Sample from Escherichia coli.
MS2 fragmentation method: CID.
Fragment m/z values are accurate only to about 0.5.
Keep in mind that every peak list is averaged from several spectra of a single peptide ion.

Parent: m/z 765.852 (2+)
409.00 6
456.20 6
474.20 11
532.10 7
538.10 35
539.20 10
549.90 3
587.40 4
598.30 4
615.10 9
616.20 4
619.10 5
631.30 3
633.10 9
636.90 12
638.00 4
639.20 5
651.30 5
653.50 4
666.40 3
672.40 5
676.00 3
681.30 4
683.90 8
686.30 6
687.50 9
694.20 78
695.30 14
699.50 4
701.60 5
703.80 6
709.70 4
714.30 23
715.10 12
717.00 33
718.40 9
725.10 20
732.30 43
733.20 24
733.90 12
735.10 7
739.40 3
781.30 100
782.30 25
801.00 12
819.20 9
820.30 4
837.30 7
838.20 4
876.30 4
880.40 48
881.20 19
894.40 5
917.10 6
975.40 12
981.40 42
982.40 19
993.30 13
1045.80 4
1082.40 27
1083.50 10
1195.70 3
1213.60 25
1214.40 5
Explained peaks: {"409.00": "y(3) +M[+15.9949]SR", "538.10": "y(4) +E", "694.20": "y(6) +GV", "781.30": "y(7) +S", "880.40": "y(8) +V", "981.40": "y(9) +T", "1082.40": "y(10) +T", "1213.60": "y(11) +M", "651.30": "b(6)", "837.30": "b(8) +VS", "894.40": "b(9) +G", "993.30": "b(10) +V", "619.10": "y(5)-H2O", "532.10": "b(5)-H2O", "633.10": "b(6)-H2O", "732.30": "b(7)-H2O", "819.20": "b(8)-H2O", "876.30": "b(9)-H2O", "975.40": "b(10)-H2O", "539.20": "y(4) isotope", "695.30": "y(6) isotope", "733.20": "b(7)-H2O isotope", "782.30": "y(7) isotope", "820.30": "b(8)-H2O isotope", "838.20": "b(8) isotope", "982.40": "y(9) isotope", "1083.50": "y(10) isotope", "1214.40": "y(11) isotope"}
Candidate: LGM[+15.9949]MTTVSGVEM[+15.9949]SR
Probability correct: 90%
Competing matches: LGMM[+15.9949]TTVSGVEM[+15.9949]SR (10%)
Modifications: oxidation on M3 and oxidation on M12
Intensity explained: 67%
Bond coverage: 9 of 13
Taxon: Escherichia coli